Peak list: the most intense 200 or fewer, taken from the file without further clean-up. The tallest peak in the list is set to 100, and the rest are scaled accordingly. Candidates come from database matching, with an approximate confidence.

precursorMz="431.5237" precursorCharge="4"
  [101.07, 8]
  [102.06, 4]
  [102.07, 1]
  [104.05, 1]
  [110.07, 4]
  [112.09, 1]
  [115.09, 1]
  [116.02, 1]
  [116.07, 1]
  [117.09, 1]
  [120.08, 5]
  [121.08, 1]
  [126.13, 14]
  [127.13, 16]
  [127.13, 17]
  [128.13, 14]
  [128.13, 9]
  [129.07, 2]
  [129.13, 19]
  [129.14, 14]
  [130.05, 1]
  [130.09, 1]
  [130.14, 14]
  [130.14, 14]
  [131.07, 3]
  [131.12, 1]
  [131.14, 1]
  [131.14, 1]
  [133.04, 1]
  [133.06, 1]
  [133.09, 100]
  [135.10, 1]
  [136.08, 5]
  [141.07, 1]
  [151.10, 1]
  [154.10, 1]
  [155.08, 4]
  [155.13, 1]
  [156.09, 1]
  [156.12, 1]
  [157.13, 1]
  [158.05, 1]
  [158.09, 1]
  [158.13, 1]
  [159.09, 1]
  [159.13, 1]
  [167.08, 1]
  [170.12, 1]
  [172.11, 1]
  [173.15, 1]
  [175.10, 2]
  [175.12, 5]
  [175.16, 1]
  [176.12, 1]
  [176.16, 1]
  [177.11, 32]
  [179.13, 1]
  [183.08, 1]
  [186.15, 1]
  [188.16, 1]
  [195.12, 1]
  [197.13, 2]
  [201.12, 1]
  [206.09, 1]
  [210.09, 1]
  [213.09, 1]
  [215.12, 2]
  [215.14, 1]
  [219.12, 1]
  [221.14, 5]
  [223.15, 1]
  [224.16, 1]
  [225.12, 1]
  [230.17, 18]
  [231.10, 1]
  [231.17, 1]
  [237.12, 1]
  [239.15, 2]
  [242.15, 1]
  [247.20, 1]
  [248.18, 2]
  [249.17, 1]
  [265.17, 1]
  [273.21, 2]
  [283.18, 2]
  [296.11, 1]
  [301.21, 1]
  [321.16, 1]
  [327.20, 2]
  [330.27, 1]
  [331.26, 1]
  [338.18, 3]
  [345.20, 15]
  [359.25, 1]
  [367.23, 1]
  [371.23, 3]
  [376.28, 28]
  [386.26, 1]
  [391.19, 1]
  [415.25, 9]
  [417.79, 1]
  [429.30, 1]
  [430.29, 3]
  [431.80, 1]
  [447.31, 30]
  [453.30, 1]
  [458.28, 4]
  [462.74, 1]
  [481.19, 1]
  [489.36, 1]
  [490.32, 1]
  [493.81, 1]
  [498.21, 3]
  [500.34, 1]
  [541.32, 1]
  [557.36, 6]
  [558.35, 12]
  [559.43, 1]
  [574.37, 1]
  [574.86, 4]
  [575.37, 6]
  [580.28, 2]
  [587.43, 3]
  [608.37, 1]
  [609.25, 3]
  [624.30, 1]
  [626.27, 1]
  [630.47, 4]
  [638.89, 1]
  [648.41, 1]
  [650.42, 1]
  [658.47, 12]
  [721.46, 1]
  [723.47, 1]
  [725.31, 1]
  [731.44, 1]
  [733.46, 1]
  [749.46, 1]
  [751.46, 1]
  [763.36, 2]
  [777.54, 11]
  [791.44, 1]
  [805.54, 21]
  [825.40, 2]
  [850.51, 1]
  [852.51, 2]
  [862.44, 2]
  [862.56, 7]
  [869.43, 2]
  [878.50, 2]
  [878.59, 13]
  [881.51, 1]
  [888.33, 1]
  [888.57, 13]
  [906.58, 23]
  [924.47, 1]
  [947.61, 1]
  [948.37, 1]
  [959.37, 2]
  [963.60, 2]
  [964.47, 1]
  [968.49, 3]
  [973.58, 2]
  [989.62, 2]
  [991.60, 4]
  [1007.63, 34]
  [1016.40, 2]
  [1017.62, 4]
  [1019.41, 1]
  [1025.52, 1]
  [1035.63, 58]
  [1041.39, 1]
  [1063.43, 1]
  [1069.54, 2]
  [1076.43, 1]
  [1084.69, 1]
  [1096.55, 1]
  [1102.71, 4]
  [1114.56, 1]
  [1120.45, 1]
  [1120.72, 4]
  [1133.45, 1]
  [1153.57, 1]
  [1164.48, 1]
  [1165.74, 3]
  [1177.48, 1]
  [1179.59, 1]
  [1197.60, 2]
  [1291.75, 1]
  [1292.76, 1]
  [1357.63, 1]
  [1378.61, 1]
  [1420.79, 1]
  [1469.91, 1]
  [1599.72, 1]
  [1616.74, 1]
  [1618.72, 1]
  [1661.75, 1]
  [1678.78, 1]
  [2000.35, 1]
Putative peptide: [+229.1629]-K[+229.1629]AFTELQAK[+229.1629]
Assignment confidence: near certain, 99%
Also possible: -
PTMs: a TMT 6/10/11-plex tag on the N-terminus, a TMT 6/10/11-plex tag on K1 and a TMT 6/10/11-plex tag on K9; Chemical formula: C71[13C]12H138N15[15N]3O20; Theoretical neutral mass: 1722.0648 Da; Precursor error: +0.5 ppm; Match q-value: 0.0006; Protein: Prefoldin subunit 1 (PFDN1, O60925); Precursor neutral mass: 1722.066 Da; Order not shown by the fragments: none
Explained peaks:
101.07: imm. Q
102.06: imm. E
102.07: imm. Q isotope
120.08: imm. F
121.08: imm. F isotope
126.13: reporter
127.13: reporter
127.13: reporter
128.13: reporter
128.13: reporter
129.13: reporter
129.14: reporter
130.14: reporter
130.14: reporter
131.14: reporter
131.14: reporter
224.16: y2 2+
230.17: intact tag
231.17: intact tag isotope
359.25: y1-NH3
376.28: y1
429.30: y2-H2O
447.31: y2
557.36: y3-H2O
558.35: y3-NH3
559.43: a1
574.86: b6 2+
575.37: y3
587.43: b1
630.47: a2
638.89: b7 2+
658.47: b2
777.54: a3
805.54: b3
878.59: a4
888.57: b4-H2O
906.58: b4
1007.63: a5
1017.62: b5-H2O
1035.63: b5

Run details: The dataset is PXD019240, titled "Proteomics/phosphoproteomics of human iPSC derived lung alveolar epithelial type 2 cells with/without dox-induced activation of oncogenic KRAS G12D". Sample species: Homo sapiens. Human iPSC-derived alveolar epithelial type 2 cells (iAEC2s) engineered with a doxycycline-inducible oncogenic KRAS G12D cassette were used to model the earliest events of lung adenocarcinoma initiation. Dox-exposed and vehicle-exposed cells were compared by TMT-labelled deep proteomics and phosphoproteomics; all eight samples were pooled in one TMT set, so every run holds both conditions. The sample: strain: iPSC line with NKX2-1 GFP and SFTPC tdTomato reporters; material: iPSC-derived alveolar epithelial type 2 cells; genotype: doxycycline-inducible KRAS G12D in AAVS1; extract: whole proteome; tmt mix: doxycycline vs vehicle. Proteolysis was carried out with trypsin. Run on Q Exactive HF-X. Peaks come from MaxQuant's processed lists, in which most multiply charged fragments are given as 1+.